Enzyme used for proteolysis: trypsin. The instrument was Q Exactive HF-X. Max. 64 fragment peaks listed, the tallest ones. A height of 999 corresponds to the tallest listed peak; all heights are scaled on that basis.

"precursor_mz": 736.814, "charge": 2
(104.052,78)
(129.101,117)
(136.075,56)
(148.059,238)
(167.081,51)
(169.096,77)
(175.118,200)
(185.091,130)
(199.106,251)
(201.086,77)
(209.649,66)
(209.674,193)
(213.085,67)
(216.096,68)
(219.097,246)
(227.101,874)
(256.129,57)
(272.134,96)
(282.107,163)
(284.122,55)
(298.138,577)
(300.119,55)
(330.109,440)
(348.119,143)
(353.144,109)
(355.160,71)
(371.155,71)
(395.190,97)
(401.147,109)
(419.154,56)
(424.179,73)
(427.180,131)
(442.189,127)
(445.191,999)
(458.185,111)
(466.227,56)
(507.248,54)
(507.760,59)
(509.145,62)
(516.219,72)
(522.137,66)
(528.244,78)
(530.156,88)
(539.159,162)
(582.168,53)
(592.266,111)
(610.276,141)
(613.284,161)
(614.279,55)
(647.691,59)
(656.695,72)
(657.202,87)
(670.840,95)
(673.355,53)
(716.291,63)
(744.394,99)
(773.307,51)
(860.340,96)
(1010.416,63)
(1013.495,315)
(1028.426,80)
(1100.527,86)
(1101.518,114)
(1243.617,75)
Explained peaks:
mz,ion
104.052,imm. M
148.059,y1+
201.086,b2+
216.096,AGS internal
219.097,y2+
256.129,SPA internal
284.122,b3-CH4SO+
298.138,APE internal
330.109,b3-H2O+
348.119,b3+
355.160,b4-CH4SO+
395.190,PAPE internal
401.147,b4-H2O+
419.154,b4+
427.180,y4-H2O+
442.189,PEAGS internal
445.191,y4+
466.227,PAPEA internal
516.219,b5+
613.284,y6+
716.291,b7+
773.307,b8+
860.340,b9+
1010.416,b11-H2O+
1028.426,b11+
Sequences that fit:
* EAM(ox)APEAGSPAPEAE, probability 0.99
Elemental formula: C60H93N15O26S
Calculated monoisotopic mass: 1471.6137 Da
Share of listed intensity explained: 47%
Observed mass: 1471.613 Da